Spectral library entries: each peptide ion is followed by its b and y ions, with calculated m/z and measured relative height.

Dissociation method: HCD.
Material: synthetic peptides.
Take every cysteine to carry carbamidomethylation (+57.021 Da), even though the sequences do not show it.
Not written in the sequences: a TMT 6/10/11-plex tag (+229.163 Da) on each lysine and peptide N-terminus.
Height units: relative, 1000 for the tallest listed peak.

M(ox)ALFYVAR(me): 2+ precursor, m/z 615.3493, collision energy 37
189.13 : 1000 y1
260.17 : 60 y2
359.24 : 40 y3
377.21 : 110 b1
448.24 : 70 b2
522.30 : 100 y4
561.33 : 140 b3
669.37 : 190 y5
708.40 : 220 b4
782.46 : 190 y6
853.49 : 530 y7
871.46 : 160 b5
970.53 : 70 b6
1041.56 : 20 b7

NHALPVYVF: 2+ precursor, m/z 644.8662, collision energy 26
166.09 : 60 y1
265.15 : 90 y2
333.20 : 180 b4^2
381.73 : 150 b5^2
428.22 : 40 y3
431.26 : 850 b6^2
481.27 : 20 b2
512.79 : 1000 b7^2
552.31 : 110 b3
562.33 : 330 b8^2
624.34 : 160 y5
665.39 : 940 b4
737.42 : 20 y6
861.51 : 260 b6
1024.58 : 260 b7
1123.65 : 30 b8

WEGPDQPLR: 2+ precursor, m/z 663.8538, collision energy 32
175.12 : 280 y1
385.26 : 100 y3
416.25 : 160 b1
513.31 : 840 y4
545.29 : 280 b2
602.31 : 130 b3
628.34 : 10 y5
725.39 : 30 y6
782.42 : 330 y7
814.39 : 1000 b5
911.46 : 190 y8
942.45 : 390 b6
1039.50 : 30 b7
1152.59 : 150 b8

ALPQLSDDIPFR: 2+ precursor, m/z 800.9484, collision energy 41
175.12 : 260 y1
301.21 : 1000 b1
322.19 : 30 y2
414.29 : 540 b2
419.24 : 350 y3
511.34 : 20 b3
532.32 : 940 y4
639.40 : 170 b4
647.35 : 250 y5
752.49 : 40 b5
762.38 : 20 y6
839.52 : 10 b6
849.41 : 50 y7
954.55 : 40 b7
962.49 : 50 y8
1069.57 : 160 b8
1090.55 : 20 y9
1182.66 : 10 b9
1187.61 : 280 y10
1300.69 : 50 y11